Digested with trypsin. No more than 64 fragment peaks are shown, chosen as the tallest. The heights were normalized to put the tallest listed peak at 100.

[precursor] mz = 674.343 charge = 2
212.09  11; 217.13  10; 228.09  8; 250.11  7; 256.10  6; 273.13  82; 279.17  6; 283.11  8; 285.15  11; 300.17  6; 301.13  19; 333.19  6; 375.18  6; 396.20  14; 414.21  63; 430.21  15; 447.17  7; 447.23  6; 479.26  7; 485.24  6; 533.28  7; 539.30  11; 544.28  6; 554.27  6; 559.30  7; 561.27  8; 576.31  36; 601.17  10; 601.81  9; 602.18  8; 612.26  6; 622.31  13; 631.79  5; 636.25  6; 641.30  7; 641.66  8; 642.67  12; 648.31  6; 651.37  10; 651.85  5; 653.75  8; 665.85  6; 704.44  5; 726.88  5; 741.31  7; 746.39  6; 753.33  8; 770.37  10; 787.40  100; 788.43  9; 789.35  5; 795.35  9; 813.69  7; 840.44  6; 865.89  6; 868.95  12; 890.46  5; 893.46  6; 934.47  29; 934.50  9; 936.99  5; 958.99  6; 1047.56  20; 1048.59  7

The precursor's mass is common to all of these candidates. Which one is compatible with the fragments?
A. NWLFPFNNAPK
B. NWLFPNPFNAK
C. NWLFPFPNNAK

Answer: B
Matched b and y ions: 6 for A, 8 for B and 6 for C.

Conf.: 99%
Fragment annotation: y4 at 479.26; y5 at 576.31; y7 at 787.40; y8 at 934.47; y9 at 1047.56; b2 at 301.13; b3 at 414.21; b4 at 561.27; y7-NH3 at 770.37; b2-H2O at 283.11; b3-H2O at 396.20; b5-NH3 at 641.30; a2 at 273.13; a4 at 533.28; WL internal at 300.17